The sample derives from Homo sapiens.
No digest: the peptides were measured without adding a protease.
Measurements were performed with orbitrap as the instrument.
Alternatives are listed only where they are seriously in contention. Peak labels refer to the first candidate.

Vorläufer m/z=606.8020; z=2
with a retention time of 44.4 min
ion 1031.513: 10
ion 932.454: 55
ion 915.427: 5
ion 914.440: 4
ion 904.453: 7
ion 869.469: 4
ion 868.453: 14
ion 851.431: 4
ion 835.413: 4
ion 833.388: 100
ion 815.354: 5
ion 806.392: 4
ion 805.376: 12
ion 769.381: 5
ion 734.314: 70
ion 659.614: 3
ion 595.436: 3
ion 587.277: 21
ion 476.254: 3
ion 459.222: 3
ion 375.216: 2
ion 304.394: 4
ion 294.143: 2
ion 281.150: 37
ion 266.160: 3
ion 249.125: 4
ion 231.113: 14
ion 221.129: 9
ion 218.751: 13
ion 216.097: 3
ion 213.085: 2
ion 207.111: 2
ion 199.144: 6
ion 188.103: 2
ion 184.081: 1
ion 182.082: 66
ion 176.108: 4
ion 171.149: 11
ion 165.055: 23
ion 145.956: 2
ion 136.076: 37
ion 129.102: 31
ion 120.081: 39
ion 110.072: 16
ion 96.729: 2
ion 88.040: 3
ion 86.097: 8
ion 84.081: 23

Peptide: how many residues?
10 amino acid residues.

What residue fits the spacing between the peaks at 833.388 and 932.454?
The match is valine (V): gap 99.066, residue mass 99.068.

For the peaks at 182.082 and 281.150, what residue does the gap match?
The spacing comes out at 99.068. That corresponds to valine (V), residue mass 99.068.

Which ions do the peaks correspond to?
y1 +Y: 182.082
y2 +V: 281.150
b4: 459.222
b5 +Q: 587.277
b5²⁺: 294.143
b6 +M(+15.99): 734.314
b7 +V: 833.388
b8 +V: 932.454
b9 +V: 1031.513
b7-CH4SO: 769.381
b8-CH4SO: 868.453
b8-H2O: 914.440
b8-NH3: 915.427
a8: 904.453
VV-CO internal: 171.149
TN-CO internal: 188.103
VV internal: 199.144
TN internal: 216.097
immonium K-NH3: 84.081
immonium D: 88.040
immonium Y: 136.076

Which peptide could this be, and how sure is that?
KTNDQM(+15.99)VVVY (near certain, 99%)

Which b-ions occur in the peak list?
b4, b5, b6, b7, b8 and b9.

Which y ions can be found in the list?
y1 and y2.

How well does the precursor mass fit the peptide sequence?
m/z calculated: 606.8001. Resulting error: +3.1 ppm.